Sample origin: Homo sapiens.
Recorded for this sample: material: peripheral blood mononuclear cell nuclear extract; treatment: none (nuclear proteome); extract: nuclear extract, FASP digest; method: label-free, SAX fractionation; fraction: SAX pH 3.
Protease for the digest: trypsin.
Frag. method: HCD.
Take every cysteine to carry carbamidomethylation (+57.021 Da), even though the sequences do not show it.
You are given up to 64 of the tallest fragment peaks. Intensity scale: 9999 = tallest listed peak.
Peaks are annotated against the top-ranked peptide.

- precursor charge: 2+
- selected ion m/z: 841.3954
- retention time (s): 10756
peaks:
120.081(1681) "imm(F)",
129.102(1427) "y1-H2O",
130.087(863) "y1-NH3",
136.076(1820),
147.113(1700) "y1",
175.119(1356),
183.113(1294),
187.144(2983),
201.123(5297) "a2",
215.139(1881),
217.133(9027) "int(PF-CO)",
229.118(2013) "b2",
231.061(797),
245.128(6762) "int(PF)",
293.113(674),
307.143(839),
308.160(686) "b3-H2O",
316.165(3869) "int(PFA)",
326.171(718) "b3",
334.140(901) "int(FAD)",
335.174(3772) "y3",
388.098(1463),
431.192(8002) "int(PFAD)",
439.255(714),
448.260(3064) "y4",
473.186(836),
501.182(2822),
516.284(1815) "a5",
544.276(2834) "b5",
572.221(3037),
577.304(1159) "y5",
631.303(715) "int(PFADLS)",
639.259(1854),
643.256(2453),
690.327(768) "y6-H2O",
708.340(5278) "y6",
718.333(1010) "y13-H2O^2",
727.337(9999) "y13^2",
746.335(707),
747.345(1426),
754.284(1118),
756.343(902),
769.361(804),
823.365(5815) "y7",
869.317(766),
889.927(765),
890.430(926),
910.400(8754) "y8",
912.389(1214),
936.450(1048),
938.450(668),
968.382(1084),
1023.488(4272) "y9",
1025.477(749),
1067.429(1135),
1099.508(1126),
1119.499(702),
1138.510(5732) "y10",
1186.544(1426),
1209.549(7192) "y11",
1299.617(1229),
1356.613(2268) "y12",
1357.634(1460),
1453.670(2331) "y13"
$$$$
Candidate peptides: {"EVPFADLSN(deam)MEIGMK": "99%"}
Chemical formula: C73H116N16O25S2; Calculated monoisotopic mass: 1680.7739 Da; Precursor mass error: +1.4 ppm; Explained intensity: 71%; Backbone bonds with an ion: 12 of 14; Source protein: Scaffold protein ILK (ILK, Q13418); Position in protein: 389-403; Organism: Homo sapiens; Measured neutral mass: 1680.776 Da; Residues the ladder does not order: E1-V2, G13-M14